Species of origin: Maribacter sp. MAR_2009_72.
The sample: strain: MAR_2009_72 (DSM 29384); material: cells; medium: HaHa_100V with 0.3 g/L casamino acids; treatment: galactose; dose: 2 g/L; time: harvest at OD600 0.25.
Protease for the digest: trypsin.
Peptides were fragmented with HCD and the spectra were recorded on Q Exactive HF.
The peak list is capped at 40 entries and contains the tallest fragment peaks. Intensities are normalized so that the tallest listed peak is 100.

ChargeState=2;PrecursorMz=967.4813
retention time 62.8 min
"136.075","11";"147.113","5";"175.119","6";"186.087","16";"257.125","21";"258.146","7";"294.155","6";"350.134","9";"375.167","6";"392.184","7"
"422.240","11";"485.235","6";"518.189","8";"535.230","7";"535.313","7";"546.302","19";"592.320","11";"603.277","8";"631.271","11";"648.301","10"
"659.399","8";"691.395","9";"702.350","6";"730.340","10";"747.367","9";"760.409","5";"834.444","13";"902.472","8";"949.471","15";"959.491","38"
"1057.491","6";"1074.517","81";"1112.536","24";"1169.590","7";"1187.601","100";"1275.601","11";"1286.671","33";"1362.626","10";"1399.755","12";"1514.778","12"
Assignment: ANAYDLVLN[Deamidated]GNEIGGGSIR
Estimated confidence: 99%
Mass error: -3.1 ppm; Explained intensity: 73%; Backbone bonds with an ion: 11 of 18; Order taken from the database: A1-N2, N11-I13, G14-I18
Peak assignments: Y immonium (136.075); y1 (175.119); b2 (186.087); b3 (257.125); int. GSI (258.146); int. AYD (350.134); int. YDL (392.184); b5-NH3 (518.189); y6 (546.302); b6-NH3 (631.271); b6 (648.301); b7-NH3 (730.340); b7 (747.367); y9 (902.472); y10 (959.491); y11-NH3 (1057.491); y11 (1074.517); y12-H2O (1169.590); y12 (1187.601); y13 (1286.671); y14 (1399.755); y15 (1514.778)